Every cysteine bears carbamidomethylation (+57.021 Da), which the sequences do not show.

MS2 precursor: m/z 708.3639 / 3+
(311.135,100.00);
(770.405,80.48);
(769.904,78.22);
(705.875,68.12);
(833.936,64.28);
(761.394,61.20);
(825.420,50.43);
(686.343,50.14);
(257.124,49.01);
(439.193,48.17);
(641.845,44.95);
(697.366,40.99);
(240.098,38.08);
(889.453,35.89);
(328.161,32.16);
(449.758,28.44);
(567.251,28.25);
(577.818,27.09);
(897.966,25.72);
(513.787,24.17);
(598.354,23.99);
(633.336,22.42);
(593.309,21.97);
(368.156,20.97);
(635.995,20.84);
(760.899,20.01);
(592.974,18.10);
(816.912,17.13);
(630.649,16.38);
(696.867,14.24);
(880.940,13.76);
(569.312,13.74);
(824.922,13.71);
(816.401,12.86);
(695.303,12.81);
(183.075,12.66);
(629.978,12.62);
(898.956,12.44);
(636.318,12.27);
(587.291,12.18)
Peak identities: 311.135 b3-NH3, 770.405 y14++ isotope, 769.904 y14++, 705.875 y13++, 833.936 y15++, 761.394 y14-NH3++, 825.420 y15-NH3++, 257.124 int. QQ, 439.193 b4-NH3, 641.845 y12++, 697.366 y13-NH3++, 889.453 y16-NH3++, 328.161 b3, 449.758 y9++, 567.251 b5-NH3, 577.818 y11++, 897.966 y16++, 513.787 y10++, 598.354 y6, 633.336 y12-NH3++, 760.899 y14-H2O++, 696.867 y13-H2O++, 824.922 y15-H2O++, 695.303 b6-NH3, 183.075 b2-NH3
Best hit: QAQQQQQQQQGSRPPGLSK selected as M+1
Probability correct: 90%
Chemical formula: C86H144N32O31 | Calculated mass: 2121.0675 Da | From protein: MAX gene-associated protein (MGA, Q8IWI9) | Position in protein: 972-990 | Organism: Homo sapiens | Precursor neutral mass: 2122.070 Da (M+1 peak)

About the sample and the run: The material is from Homo sapiens. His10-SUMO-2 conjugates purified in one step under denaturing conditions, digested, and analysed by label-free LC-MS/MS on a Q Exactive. Recorded for this sample: strain: U2OS; treatment: hydroxyurea; time: 2 h; extract: His10-SUMO-2 conjugate purification (denaturing). The proteins had been digested by trypsin. Fragment ions were generated by HCD.